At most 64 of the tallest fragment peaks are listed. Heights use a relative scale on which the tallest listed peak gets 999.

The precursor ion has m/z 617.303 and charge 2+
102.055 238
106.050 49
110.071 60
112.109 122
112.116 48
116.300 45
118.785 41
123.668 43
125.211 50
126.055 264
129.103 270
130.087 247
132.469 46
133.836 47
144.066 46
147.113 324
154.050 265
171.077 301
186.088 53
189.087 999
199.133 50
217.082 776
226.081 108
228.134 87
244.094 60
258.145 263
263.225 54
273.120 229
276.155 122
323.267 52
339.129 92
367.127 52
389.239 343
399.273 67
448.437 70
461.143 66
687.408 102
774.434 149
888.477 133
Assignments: y1 +K (147.113), y2 +E (276.155), y3 +L (389.239), y6 +ANI (687.408), y7 +S (774.434), y8 +N (888.477), b2 +SE (217.082), y1-H2O (129.103), y1-NH3 (130.087), y2-H2O (258.145), a2 (189.087), AN internal (186.088), EN-H2O internal (226.081), NI internal (228.134), EN internal (244.094), NSA internal (273.120), imm E (102.055)
Candidates, best first:
  SEENSANILEK [99%]
Modifications: none | Matched intensity: 70% | Cleavages seen: 7 of 10 | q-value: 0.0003

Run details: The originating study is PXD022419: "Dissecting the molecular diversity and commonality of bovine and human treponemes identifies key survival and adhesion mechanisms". Cell pellets lysed in SDS/DTT with heating and sonication, FASP digestion with trypsin, desalted; nanoLC on a 50 cm C18 column with a 90 min gradient; Q Exactive data-dependent top-10 HCD. Sample conditions: organism: Treponema pedis; material: cell pellet. Proteins were cut into peptides with trypsin. For these measurements the instrument was Q Exactive.